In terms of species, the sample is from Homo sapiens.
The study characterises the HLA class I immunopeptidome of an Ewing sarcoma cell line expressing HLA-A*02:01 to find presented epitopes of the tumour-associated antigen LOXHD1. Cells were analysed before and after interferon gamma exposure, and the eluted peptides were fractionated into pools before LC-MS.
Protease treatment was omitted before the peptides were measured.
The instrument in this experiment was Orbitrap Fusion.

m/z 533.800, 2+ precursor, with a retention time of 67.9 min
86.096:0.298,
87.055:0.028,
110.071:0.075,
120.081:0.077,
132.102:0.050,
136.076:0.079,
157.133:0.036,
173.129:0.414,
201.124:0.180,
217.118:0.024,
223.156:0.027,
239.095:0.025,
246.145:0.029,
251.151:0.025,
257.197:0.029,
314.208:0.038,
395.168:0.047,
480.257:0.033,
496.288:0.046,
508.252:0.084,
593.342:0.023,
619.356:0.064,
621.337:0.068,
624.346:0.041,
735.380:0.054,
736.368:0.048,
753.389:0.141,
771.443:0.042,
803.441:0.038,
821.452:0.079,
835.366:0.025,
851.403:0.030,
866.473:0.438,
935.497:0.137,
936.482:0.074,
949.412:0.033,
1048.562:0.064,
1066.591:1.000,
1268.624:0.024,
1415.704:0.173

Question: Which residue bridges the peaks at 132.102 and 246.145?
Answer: Subtraction gives 114.043, which matches the residue mass of asparagine (N) (114.043).

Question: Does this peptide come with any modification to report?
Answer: No, none.

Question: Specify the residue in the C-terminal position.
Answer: Leucine or isoleucine (L/I).

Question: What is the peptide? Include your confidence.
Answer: SLLEQHINI (confidence 99%)

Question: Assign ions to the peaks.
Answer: 86.096 -> imm. L/I; 87.055 -> imm. N; 110.071 -> imm. H; 132.102 -> y1; 173.129 -> a2; 201.124 -> b2; 223.156 -> int. HI-CO; 246.145 -> y2; 251.151 -> int. HI; 314.208 -> b3; 395.168 -> int. EQH; 496.288 -> y4; 508.252 -> int. LEQH; 624.346 -> y5; 735.380 -> y6-H2O; 736.368 -> y6-NH3; 753.389 -> y6; 803.441 -> b7-H2O; 821.452 -> b7; 866.473 -> y7; 935.497 -> b8; 1066.591 -> precursor

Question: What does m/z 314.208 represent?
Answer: The peak at m/z 314.208 belongs to b3, i.e. the first 3 residues (SLL), charge 1+.

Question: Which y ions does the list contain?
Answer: y1, y2, y4, y5, y6 and y7.

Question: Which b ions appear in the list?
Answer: b2, b3, b7 and b8.